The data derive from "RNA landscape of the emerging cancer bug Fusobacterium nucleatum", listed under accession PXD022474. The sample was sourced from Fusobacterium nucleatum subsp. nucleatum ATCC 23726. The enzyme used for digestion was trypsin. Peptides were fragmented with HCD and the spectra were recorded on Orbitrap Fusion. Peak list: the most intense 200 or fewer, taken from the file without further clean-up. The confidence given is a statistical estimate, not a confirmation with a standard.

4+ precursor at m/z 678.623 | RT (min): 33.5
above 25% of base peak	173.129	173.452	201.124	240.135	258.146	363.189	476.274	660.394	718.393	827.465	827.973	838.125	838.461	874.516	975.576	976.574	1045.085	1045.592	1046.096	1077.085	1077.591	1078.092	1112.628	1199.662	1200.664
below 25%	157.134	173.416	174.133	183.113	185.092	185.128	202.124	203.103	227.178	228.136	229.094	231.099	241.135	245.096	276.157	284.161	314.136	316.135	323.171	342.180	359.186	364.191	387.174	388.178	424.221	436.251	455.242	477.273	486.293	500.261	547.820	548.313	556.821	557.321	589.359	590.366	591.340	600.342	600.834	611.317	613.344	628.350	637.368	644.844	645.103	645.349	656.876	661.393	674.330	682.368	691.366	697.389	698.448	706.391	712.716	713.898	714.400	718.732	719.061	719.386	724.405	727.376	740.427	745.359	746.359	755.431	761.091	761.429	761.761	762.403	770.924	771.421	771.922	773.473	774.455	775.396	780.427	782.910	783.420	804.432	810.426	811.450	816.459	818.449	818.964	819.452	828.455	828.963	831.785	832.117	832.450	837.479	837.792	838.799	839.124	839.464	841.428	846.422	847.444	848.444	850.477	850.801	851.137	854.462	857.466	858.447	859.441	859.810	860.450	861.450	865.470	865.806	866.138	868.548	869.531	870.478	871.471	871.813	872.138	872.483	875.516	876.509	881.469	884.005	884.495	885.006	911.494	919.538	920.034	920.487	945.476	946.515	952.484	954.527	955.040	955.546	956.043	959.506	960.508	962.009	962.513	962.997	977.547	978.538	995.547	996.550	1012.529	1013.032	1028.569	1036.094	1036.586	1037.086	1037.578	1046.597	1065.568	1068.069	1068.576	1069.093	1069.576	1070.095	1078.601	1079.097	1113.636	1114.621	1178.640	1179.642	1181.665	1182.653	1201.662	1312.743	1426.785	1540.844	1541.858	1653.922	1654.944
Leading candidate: VTTEKPM(ox)AAILNNLSHTTIAILSEK
Estimated confidence: 99%
Close rivals: n/a
PTMs: oxidation on M7 | Monoisotopic mass: 2710.4575 Da | Share of listed intensity explained: 65% | Bonds covered: 22 of 24 | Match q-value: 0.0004 | Protein match: ABC transporter, substrate-binding protein, family 5 (oppA3, D5RBV3) | Protein positions: 151-175 | Organism: Fusobacterium nucleatum | Precursor neutral mass: 2710.463 Da | Order not fixed by the main ion series: T3-E4, E24-K25
Peaks accounted for:
157.13 internal AI-CO
173.13 a2+
174.13 a2+ 13C
183.11 b2-H2O+
185.09 internal TT-H2O
185.13 internal AI
201.12 b2+
203.10 internal TT
227.18 internal IL
228.14 internal LN
229.09 internal NN
231.10 internal TE
245.10 internal PM(ox)
258.15 y2-H2O+
276.16 y2+
284.16 b3-H2O+
316.14 internal PM(ox)A
342.18 internal LNN
363.19 y3+
364.19 y3+ 13C
387.17 internal PM(ox)AA
388.18 internal PM(ox)AA 13C
476.27 y4+
477.27 y4+ 13C
547.82 y10-H2O++
548.31 y10-NH3++
556.82 y10++
557.32 y10++ 13C
589.36 y5+
590.37 y5+ 13C
591.34 y11-H2O++
600.34 y11++
613.34 y17+++
656.88 y12++
660.39 y6+
661.39 y6+ 13C
691.37 b13-H2O++
713.90 y13++
714.40 y13++ 13C
718.39 y20+++
718.73 y20+++ 13C
719.06 y20+++ 13C2
761.09 y21+++
761.43 y21+++ 13C
761.76 y21+++ 13C2
762.40 y14-NH3++
770.92 y14++
771.42 y14++ 13C
771.92 y14++ 13C2
773.47 y7+
818.45 y15-H2O++
818.96 y15-NH3++
827.47 y15++
827.97 y15++ 13C
837.79 y23+++
838.13 y23+++ 13C
838.46 y23+++ 13C2
838.80 y23+++ 13C3
871.47 y24+++
871.81 y24+++ 13C
874.52 y8+
875.52 y8+ 13C
884.01 y16++
919.54 y17++
920.03 y17++ 13C
945.48 b9+
946.52 y18-NH3++
955.04 y18++
955.55 y18++ 13C
956.04 y18++ 13C2
975.58 y9+
976.57 y9+ 13C
1028.57 y19++
1045.09 y20-CH4SO++
1045.59 y20-CH4SO++ 13C
1046.10 y20-CH4SO++ 13C2
1046.60 y20-CH4SO++ 13C3
1068.07 y20-H2O++
1068.58 y20-NH3++
1077.09 y20++
1077.59 y20++ 13C
1078.09 y20++ 13C2
1078.60 y20++ 13C3
1112.63 y10+
1113.64 y10+ 13C
1181.67 y11-H2O+
1182.65 y11-NH3+
1199.66 y11+
1200.66 y11+ 13C
1201.66 y11+ 13C2
1312.74 y12+
1426.79 y13+
1540.84 y14+
1541.86 y14+ 13C
1653.92 y15+